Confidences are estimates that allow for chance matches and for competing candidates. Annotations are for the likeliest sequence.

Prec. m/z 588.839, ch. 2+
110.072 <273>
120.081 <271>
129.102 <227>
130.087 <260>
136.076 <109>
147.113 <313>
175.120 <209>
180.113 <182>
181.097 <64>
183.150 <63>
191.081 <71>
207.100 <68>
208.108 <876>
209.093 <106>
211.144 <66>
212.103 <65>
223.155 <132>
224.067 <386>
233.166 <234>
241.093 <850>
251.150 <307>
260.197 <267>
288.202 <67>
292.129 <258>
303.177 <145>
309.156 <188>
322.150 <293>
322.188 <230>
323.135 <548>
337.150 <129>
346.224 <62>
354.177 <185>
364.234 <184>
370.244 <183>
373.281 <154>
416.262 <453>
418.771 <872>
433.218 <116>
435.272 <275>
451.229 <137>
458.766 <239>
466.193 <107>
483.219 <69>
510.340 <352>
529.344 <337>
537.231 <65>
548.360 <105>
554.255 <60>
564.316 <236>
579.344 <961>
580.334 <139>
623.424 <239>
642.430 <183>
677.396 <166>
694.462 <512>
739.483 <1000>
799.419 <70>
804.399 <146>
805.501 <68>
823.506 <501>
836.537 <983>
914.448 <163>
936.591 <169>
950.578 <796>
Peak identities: 175.120: y1 +R; 303.177: y2 +Q; 416.262: y3 +L; 529.344: y4 +I; 642.430: y5 +L; 739.483: y6 +P; 370.244: y6++; 836.537: y7 +P; 418.771: y7++; 950.578: y8 +N; 209.093: b2-H2O; 323.135: b3-H2O; 309.156: PNP internal
Top hit: Q[Deamidated]PNPPLILQR (fairly high) or QPNPPLILQR via the M+1 peak (very low)
A deamidated peptide is hard to tell from a heavier isotope of the unmodified one.
Modifications: deamidation on Q1
Theoretical neutral mass: 1175.6663 Da
Explained intensity: 34%
Order not fixed by the main ion series: Q1-P2

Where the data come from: Origin (species): Homo sapiens. For digestion, trypsin was used. Which fragmentation method? HCD.